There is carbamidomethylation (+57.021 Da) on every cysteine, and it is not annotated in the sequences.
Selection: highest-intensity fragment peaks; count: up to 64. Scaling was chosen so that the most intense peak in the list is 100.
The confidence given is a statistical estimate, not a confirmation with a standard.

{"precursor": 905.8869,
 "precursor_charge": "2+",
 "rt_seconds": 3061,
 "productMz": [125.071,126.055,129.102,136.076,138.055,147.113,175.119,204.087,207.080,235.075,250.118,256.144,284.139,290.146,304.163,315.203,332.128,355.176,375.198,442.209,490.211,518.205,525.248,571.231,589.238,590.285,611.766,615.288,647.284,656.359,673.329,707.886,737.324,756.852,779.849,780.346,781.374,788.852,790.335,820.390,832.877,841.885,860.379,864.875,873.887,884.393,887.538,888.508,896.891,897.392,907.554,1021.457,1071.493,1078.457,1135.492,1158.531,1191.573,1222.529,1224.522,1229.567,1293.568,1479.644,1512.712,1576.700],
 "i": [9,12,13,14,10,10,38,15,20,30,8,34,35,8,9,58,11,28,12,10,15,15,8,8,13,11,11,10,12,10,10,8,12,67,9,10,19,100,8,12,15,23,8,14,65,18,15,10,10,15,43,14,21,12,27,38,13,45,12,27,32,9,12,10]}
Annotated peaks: 175.12 is y1, 207.08 is a2, 235.08 is b2, 304.16 is y2, 332.13 is b3, 355.18 is internal PWA, 375.20 is y3, 442.21 is internal SPWA, 490.21 is a4, 518.21 is b4, 525.25 is b5-CH4SO, 571.23 is b5-H2O, 589.24 is b5, 590.29 is y5, 611.77 is y11++, 615.29 is y12-CH4SO++, 647.28 is y12++, 673.33 is y6-CH4SO, 737.32 is y6, 756.85 is y14-CH4SO++, 779.85 is y14-H2O++, 780.35 is y14-NH3++, 788.85 is y14++, 820.39 is y7-CH4SO, 873.89 is prec-CH4SO++, 884.39 is y7, 896.89 is prec-H2O++, 897.39 is prec-H2O++ 13C, 1021.46 is y8, 1071.49 is y10-CH4SO, 1135.49 is y10, 1158.53 is y11-CH4SO, 1222.53 is y11, 1229.57 is y12-CH4SO, 1293.57 is y12, 1479.64 is y13, 1576.70 is y14
Proposed sequence: M(ox)SPWASGGHFM(ox)NTAER
Assignment confidence: 99%
Modified residues: oxidation on M1 and oxidation on M11
Elemental formula: C76H111N23O25S2
Monoisotopic mass: 1809.7563 Da
Precursor error: +1.6 ppm
Matched intensity: 64%
Backbone bonds with an ion: 12 of 15
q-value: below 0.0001
Protein: Beta-1,3-N-acetylglucosaminyltransferase lunatic fringe (LFNG, Q8NES3)
Position in protein: 269-284
Protein's organism: Homo sapiens
Precursor neutral mass: 1809.759 Da

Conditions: The sample is from Homo sapiens. The peptides come from proteins digested with trypsin. MS instrument: Q Exactive Plus | fragmentation: HCD.